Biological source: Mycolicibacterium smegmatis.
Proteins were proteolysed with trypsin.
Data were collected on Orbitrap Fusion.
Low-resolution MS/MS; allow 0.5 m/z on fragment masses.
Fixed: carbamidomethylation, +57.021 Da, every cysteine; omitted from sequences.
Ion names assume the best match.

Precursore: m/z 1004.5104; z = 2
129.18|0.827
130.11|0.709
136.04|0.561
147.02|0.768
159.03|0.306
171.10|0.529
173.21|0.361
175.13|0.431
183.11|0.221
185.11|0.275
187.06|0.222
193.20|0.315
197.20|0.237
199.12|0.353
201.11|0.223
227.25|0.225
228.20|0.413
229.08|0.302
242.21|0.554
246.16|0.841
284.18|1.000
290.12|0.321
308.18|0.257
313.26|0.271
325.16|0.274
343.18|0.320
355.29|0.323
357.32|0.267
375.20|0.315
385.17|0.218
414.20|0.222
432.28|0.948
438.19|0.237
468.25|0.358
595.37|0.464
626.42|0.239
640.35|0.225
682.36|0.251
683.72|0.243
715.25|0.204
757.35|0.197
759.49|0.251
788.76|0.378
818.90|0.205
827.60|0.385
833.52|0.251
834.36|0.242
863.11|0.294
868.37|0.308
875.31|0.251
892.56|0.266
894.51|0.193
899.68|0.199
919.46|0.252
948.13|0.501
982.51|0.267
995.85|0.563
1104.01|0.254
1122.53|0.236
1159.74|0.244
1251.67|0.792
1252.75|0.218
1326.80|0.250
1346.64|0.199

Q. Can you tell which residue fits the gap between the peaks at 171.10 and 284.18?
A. With a residue mass of 113.08, leucine or isoleucine (L/I) matches the gap of 113.08.

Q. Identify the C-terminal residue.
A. Lysine, written K.

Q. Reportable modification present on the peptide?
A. No, none to report.

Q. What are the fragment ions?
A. 284.18 b3 | 432.28 y4 | 246.16 y2 | 129.18 y1-H2O | 1251.67 y10 | 147.02 y1 | 995.85 prec-H2O²⁺ | 136.04 Y immonium | 171.10 b2 | 948.13 y17²⁺ | 595.37 y5 | 228.20 y2-H2O | 827.60 y14²⁺ | 355.29 b4 | 375.20 y3 | 868.37 y7 | 159.03 W immonium | 863.11 y15²⁺ | 982.51 y8 | 919.46 y16²⁺ | 682.36 y6 | 1326.80 b12 | 626.42 y10²⁺ | 438.19 b5-H2O | 1122.53 b11-H2O | 414.20 y4-H2O | 1252.75 y10 isotope | 757.35 b8

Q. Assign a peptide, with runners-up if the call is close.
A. IGLATADDIRNWSYGEVK [0.99]

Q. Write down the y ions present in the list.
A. y1, y2, y3, y4, y5, y6, y7, y8, y10, y14, y15, y16 and y17.

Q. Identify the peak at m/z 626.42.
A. m/z 626.42 is labelled y10²⁺, which refers to the last 10 residues (IRNWSYGEVK), charge 2+.